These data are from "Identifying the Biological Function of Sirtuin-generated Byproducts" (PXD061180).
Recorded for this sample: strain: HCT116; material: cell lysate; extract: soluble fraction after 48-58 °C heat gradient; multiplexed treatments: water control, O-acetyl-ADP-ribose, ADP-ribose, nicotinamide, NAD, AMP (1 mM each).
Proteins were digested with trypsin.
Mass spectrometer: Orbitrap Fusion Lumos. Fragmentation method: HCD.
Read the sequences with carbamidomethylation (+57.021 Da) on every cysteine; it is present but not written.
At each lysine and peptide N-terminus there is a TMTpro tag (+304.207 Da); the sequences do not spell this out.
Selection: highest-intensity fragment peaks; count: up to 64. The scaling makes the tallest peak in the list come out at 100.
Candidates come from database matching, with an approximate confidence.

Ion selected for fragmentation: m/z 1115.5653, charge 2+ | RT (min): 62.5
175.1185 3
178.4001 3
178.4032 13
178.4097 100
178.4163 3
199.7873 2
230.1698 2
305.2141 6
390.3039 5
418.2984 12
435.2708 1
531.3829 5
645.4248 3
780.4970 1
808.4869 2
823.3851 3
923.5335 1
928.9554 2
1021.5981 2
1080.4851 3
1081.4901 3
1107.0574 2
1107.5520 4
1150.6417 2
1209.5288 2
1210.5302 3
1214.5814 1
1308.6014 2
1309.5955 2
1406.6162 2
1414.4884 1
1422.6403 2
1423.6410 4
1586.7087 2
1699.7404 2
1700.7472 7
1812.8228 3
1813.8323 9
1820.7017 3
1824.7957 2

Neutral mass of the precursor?
Using (m/z − 1.00728) × 2, the mass is 2229.116 Da.

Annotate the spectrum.
y1 (175.12); y3 (435.27); y6 (823.39); y8 (1080.49); y9 (1209.53); y10 (1308.60); y11 (1422.64); y13 (1699.74); y14 (1812.82); b1 (418.30); b2 (531.38); b3 (645.42); b4 (808.49); b6 (1021.60); b7 (1150.64); a1 (390.30); a4 (780.50); parent-NH3++ (1107.06); intact tag (305.21); y8 M+1 (1081.49); parent-NH3++ M+1 (1107.55); y9 M+1 (1210.53); y10 M+1 (1309.60); y11 M+1 (1423.64)

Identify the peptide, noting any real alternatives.
IINYNVEQECNNFLR [secure]